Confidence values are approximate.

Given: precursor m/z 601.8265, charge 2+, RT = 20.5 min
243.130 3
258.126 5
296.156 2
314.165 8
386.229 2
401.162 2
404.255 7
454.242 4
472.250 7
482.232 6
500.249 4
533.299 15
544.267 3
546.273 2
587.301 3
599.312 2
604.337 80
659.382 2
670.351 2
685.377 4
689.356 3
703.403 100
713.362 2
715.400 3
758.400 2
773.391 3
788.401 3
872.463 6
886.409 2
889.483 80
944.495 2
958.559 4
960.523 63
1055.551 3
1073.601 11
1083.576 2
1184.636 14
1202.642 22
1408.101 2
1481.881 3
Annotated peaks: 243.130 (b2), 258.126 (internal AW), 296.156 (b3-18), 314.165 (b3), 404.255 (y3), 472.250 (y8-17^2), 482.232 (b4-18), 500.249 (b4), 533.299 (y4), 587.301 (y5-17), 599.312 (b5), 604.337 (y5), 670.351 (b6), 703.403 (y6), 872.463 (y7-17), 889.483 (y7), 960.523 (y8), 1073.601 (y9), 1202.642 (parent)
Interpretation: ELAWVAETKR (confidence 99%)
Modified residues: none; Formula: C54H87N15O16; Mass error: -5.9 ppm; Bond coverage: 7 of 9; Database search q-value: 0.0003; Order taken from the database: T8-R10

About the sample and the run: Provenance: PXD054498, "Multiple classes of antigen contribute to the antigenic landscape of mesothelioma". This sample is of Homo sapiens origin. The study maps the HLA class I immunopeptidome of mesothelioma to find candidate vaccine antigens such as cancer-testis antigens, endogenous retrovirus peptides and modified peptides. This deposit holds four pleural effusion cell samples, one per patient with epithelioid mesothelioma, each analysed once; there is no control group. Conditions of this sample: material: pleural effusion cells; clinical group: epithelioid malignant pleural mesothelioma; extract: HLA class I peptides (W6/32 immunoprecipitation). No protease step here; the peptides were measured undigested. Spectrometer: Bruker Daltonics timsTOF series.